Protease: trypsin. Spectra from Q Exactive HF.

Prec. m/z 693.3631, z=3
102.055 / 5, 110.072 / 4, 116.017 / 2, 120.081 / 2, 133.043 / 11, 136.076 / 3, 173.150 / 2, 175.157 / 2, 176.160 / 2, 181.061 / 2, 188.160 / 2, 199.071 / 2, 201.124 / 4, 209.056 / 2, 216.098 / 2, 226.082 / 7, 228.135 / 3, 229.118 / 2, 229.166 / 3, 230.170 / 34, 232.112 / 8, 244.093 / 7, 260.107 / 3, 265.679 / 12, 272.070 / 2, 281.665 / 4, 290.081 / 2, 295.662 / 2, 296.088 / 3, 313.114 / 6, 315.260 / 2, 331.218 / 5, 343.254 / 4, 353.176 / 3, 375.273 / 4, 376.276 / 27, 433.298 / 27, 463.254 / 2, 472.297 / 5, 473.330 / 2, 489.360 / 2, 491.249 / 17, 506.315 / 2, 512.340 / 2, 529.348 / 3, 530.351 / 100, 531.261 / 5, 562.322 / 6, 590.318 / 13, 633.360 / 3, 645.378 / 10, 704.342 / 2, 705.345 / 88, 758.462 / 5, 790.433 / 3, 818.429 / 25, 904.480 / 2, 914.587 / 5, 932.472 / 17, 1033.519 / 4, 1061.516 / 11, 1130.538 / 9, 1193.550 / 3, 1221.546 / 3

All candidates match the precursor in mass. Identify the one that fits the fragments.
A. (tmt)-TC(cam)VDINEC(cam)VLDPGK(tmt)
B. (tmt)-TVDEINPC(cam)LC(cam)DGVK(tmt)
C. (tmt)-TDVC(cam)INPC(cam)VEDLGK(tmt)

A

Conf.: 99%
Annotation:
ion	m/z
immonium E	102.055
immonium C(cam)	133.043
int. DI-28	201.124
int. NE-28	216.098
int. NE-18	226.082
int. IN	228.135
int. DI	229.118
tag ion	230.170
int. C(cam)V-28	232.112
int. NE	244.093
int. C(cam)V	260.107
y3^2+	265.679
int. EC(cam)-18	272.070
int. EC(cam)	290.081
b1	331.218
y1	376.276
y2	433.298
a2	463.254
b2	491.249
y3-18	512.340
y3	530.351
a3	562.322
b3	590.318
y4	645.378
b4	705.345
y5	758.462
a5	790.433
b5	818.429
a6	904.480
b6	932.472
a7	1033.519
b7	1061.516
a8	1193.550
b8	1221.546